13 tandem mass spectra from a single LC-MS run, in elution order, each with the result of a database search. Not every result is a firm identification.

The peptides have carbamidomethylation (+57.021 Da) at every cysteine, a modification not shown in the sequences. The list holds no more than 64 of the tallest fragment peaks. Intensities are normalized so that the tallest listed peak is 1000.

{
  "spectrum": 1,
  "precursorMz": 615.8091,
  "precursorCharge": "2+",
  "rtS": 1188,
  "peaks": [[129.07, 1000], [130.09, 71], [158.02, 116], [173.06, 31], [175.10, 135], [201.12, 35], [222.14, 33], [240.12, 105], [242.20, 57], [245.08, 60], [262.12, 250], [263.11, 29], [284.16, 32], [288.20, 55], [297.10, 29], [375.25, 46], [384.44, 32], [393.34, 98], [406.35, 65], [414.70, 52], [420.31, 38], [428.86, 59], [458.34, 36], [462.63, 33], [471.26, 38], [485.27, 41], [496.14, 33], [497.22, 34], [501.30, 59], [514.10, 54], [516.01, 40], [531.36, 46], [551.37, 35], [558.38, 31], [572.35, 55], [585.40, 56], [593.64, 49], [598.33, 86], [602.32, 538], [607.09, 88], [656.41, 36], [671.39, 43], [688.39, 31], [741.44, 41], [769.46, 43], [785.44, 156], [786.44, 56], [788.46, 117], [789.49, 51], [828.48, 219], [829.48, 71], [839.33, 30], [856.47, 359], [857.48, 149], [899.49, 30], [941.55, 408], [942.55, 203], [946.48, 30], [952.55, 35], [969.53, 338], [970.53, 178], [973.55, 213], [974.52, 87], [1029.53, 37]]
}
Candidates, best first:
1. EKGQGAENEIR	0.85
Elemental formula: C49H83N17O20; Calculated monoisotopic mass: 1229.6000 Da; Error: +2.9 ppm; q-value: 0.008; Order not shown by the fragments: G3-Q4, G5-E7, N8-E9
Assigned peaks:
- 158.02: y1-NH3
- 175.10: y1
- 240.12: b2-H2O
- 288.20: y2
- 297.10: b3-H2O
- 531.36: y4
- 551.37: y10 2+
- 607.09: prec-H2O 2+
- 788.46: y7
- 789.49: y7 iso1
- 899.49: y8-NH3
- 973.55: y9
- 974.52: y9 iso1

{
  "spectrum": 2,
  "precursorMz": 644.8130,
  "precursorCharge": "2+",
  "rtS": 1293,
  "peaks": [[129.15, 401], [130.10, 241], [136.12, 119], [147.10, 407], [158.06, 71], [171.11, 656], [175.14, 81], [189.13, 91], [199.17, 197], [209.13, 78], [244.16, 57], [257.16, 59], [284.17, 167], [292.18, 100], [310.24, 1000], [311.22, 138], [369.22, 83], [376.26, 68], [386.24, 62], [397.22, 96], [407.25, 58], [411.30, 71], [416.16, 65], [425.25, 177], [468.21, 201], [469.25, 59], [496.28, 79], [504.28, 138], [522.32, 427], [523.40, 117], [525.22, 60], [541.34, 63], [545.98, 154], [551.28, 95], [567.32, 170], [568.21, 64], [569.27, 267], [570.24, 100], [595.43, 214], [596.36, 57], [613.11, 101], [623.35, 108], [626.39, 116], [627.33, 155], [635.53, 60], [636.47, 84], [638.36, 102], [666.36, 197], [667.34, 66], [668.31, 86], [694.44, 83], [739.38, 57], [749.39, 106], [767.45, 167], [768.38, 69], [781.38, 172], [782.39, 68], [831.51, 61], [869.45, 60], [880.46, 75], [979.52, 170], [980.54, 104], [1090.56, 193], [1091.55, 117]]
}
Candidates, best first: unknown

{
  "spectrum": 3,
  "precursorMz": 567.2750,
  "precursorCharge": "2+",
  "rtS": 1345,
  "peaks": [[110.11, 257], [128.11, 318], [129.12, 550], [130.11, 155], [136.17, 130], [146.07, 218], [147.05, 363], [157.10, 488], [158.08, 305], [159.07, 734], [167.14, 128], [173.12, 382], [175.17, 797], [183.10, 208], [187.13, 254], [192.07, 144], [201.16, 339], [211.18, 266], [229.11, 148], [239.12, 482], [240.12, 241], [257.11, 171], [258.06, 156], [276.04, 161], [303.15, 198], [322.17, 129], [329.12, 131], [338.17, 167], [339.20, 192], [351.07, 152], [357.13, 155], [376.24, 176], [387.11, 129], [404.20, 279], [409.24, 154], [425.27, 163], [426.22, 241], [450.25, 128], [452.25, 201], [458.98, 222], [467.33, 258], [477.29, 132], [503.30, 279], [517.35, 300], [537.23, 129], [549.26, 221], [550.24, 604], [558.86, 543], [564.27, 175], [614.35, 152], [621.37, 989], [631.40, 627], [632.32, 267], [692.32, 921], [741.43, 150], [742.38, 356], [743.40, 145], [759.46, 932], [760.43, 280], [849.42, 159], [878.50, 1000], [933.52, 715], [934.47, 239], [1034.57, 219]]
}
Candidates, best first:
1. EAMKGNNVDR	0.35
Assigned peaks:
- 157.10: y1-H2O
- 173.12: a2
- 175.17: y1
- 183.10: b2-H2O
- 201.16: b2
- 467.33: y8 2+
- 503.30: y4
- 517.35: b5
- 614.35: b6-NH3
- 631.40: b6
- 632.32: b6 iso1
- 933.52: y8
- 934.47: y8 iso1

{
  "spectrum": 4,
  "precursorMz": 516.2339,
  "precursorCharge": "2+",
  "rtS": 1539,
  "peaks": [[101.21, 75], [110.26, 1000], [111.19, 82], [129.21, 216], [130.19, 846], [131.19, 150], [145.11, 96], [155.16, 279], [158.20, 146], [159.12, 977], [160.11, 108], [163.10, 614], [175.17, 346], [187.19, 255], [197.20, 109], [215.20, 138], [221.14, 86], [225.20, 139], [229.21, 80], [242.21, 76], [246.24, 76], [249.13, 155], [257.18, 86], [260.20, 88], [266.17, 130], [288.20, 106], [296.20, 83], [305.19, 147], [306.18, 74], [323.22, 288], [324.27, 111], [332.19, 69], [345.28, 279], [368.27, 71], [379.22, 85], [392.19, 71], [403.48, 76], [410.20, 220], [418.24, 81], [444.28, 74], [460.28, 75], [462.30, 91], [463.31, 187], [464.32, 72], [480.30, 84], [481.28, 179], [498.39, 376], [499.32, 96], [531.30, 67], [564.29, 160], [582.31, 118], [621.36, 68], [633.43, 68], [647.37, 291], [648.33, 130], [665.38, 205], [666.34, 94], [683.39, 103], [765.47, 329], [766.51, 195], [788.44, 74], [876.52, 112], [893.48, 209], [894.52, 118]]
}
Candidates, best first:
1. HQM(ox)SEDLR	0.65
Assigned peaks:
- 175.17: y1
- 249.13: b2-NH3
- 266.17: b2
- 288.20: y2
- 403.48: y3

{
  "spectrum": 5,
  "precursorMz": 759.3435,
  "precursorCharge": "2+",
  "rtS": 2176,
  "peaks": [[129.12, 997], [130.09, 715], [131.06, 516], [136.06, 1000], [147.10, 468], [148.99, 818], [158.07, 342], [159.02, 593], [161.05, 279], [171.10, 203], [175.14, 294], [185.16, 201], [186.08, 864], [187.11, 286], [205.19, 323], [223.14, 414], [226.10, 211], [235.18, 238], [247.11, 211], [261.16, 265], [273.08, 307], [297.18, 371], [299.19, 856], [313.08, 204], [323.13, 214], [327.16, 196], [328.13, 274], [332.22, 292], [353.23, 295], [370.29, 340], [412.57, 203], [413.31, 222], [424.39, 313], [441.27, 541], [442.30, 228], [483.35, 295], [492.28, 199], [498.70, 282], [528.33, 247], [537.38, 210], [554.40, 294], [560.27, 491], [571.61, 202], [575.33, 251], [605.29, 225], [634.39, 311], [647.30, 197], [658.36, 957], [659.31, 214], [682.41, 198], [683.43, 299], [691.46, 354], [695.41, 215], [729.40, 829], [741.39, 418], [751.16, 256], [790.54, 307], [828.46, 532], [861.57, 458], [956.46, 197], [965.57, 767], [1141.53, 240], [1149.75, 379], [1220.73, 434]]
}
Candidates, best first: unassigned

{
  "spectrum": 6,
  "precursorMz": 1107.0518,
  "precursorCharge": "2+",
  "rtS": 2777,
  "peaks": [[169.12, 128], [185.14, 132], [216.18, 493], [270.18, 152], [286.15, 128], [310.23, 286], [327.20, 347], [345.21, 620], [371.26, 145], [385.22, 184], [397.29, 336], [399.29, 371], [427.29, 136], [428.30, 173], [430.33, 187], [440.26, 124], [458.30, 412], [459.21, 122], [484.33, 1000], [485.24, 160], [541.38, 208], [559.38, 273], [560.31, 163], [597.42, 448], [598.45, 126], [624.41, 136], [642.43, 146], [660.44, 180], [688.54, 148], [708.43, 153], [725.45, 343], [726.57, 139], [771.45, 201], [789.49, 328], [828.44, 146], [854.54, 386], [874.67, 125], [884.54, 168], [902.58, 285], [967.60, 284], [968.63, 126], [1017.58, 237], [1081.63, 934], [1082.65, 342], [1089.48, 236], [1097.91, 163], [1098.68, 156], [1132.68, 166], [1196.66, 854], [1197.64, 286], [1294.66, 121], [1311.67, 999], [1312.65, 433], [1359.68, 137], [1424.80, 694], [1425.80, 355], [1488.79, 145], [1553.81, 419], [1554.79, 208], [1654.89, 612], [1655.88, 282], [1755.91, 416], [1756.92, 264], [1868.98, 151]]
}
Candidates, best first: no reliable match

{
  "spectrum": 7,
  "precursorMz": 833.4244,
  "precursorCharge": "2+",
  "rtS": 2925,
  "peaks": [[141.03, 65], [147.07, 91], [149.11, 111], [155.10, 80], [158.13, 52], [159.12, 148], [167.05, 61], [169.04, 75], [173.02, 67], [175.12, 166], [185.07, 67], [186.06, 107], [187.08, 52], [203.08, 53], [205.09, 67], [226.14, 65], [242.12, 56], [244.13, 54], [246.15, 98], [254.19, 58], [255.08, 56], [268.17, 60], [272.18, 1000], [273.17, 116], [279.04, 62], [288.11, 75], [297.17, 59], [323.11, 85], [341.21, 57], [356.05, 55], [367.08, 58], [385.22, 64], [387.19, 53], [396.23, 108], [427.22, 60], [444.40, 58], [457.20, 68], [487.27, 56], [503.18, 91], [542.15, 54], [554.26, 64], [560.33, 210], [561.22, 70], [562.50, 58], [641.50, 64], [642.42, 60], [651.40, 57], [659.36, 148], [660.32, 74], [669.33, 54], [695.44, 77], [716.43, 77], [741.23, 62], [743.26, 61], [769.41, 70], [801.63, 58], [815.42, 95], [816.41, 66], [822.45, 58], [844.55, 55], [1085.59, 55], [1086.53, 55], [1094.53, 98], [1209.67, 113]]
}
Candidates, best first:
1. GQPGLQWQEGVVDPR	0.85
Elemental formula: C73H112N22O23; Calculated monoisotopic mass: 1664.8271 Da; Error: +4.3 ppm; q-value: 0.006; Taxon: Trypanosoma brucei; Order not shown by the fragments: G1-Q2, P3-Q6, W7-V12
Assigned peaks:
- 159.12: Imm-W
- 169.04: b2-NH3
- 175.12: y1
- 186.06: b2
- 254.19: y2-H2O
- 272.18: y2
- 323.11: b4-NH3
- 387.19: y3
- 1085.59: y9

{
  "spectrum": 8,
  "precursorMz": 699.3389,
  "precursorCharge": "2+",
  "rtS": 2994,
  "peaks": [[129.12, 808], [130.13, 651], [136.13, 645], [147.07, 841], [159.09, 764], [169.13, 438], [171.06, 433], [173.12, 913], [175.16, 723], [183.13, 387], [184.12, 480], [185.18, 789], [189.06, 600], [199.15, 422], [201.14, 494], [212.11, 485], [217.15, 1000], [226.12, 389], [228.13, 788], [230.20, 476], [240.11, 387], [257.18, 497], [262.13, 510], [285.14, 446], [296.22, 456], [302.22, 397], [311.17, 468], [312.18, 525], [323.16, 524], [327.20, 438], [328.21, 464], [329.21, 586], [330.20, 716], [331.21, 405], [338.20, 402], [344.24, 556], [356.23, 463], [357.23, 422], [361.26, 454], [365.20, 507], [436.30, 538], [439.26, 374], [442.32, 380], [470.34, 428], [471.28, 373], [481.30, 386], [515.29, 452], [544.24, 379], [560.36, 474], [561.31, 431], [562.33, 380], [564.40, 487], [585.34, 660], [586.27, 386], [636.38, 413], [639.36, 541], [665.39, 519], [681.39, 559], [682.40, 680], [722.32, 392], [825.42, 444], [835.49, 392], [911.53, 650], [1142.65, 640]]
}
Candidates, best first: none found

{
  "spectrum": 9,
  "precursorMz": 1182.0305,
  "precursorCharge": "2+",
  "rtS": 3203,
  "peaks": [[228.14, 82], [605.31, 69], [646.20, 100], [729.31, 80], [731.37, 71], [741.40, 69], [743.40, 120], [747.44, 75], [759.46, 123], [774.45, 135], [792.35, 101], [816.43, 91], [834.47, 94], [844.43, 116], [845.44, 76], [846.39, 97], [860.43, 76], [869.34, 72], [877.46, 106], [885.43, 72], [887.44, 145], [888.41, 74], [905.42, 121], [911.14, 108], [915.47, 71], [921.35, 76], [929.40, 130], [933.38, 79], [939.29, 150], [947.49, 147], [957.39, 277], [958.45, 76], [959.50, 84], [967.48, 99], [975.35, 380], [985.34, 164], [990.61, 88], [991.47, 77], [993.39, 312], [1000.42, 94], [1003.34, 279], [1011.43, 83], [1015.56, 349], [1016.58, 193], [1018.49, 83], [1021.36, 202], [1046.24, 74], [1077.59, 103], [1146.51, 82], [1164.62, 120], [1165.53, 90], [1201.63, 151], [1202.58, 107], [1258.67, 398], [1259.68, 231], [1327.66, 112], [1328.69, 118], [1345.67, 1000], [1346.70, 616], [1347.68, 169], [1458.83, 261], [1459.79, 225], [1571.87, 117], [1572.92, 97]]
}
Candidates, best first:
1. GFKDGIESSPPDDAEGEGDERR	0.80
Assigned peaks:
- 729.31: b7-H2O
- 743.40: y6-H2O
- 747.44: b7
- 816.43: b8-H2O
- 834.47: b8
- 921.35: b9
- 929.40: y8-H2O
- 947.49: y8
- 990.61: a10
- 1000.42: b10-H2O or y9-H2O
- 1018.49: y9 or b10
- 1327.66: b13-H2O or y12-H2O
- 1328.69: b13-NH3 or y12-NH3
- 1345.67: y12
- 1346.70: y12 iso1

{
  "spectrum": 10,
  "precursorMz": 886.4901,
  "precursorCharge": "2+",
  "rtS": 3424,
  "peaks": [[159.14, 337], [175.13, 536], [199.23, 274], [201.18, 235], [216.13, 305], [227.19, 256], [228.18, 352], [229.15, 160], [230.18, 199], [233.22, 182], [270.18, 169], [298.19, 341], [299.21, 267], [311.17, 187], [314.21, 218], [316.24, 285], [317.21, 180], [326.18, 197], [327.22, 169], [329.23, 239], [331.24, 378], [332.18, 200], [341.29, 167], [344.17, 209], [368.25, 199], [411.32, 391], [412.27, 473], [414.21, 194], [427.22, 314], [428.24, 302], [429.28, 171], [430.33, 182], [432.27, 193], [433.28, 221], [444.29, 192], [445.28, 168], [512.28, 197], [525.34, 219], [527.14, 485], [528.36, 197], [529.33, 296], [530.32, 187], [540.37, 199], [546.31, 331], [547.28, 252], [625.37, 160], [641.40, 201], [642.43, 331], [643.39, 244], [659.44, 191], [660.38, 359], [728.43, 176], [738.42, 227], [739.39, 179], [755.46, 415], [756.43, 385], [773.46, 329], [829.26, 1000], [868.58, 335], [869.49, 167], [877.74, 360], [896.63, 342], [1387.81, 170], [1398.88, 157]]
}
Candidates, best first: no confident match

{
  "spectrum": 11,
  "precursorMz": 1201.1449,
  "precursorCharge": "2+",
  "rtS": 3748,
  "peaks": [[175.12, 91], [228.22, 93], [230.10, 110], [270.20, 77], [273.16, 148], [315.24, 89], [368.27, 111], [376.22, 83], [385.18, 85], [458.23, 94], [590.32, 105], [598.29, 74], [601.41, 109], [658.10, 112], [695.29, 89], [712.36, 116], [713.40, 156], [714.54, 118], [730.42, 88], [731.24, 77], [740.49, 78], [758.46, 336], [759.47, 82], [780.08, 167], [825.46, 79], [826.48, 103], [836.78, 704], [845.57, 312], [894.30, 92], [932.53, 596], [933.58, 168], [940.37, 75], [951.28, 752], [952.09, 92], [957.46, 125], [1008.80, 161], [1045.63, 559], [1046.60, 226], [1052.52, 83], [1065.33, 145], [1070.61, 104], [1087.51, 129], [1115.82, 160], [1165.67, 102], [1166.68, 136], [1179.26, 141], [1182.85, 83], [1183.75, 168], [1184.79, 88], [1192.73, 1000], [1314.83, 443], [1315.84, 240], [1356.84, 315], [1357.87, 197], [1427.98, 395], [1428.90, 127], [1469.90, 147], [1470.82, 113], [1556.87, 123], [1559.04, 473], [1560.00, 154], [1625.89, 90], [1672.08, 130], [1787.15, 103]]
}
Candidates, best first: no reliable match

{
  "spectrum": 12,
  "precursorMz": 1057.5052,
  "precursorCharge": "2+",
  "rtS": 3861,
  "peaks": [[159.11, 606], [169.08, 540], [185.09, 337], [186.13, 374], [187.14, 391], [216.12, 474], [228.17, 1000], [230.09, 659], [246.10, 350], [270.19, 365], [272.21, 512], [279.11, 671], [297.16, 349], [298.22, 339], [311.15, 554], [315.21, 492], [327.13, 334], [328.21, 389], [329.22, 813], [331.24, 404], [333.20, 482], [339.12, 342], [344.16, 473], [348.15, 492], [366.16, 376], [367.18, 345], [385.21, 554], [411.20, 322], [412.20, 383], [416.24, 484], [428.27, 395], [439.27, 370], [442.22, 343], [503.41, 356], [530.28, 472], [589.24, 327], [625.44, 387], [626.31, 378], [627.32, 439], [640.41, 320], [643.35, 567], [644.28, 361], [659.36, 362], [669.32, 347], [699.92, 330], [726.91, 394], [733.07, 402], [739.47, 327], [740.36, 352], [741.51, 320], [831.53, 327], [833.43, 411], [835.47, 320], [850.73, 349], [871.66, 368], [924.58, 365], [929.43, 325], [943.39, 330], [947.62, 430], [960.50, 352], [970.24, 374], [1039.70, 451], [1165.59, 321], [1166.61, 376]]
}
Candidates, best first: no peptide assigned

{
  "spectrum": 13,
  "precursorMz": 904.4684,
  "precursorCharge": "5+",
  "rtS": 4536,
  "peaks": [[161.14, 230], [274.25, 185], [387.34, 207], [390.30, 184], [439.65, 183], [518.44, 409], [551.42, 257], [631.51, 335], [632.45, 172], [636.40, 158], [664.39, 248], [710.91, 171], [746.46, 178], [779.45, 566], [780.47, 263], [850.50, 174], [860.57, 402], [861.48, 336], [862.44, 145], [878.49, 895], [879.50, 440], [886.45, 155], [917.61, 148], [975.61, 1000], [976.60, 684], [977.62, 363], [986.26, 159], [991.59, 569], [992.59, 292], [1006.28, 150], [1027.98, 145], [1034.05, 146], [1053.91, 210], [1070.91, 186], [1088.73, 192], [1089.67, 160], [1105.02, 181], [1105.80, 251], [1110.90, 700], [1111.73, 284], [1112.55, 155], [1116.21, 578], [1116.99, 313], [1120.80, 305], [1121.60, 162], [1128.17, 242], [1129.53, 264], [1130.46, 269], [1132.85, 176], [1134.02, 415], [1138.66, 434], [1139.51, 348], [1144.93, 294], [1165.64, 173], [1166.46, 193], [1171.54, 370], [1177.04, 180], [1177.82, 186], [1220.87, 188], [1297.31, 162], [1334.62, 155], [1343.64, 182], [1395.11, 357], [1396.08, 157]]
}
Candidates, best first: none found

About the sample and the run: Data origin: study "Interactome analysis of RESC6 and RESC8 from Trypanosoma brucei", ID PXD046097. The analysed material came from Trypanosoma brucei. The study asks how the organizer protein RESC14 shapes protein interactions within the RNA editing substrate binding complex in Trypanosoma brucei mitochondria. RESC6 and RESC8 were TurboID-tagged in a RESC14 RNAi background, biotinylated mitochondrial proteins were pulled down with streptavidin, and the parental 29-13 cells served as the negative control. Protease for the digest: trypsin. Fragmentation was carried out by HCD, with Orbitrap Fusion Lumos as the instrument. Fragment tolerance: 0.5 m/z.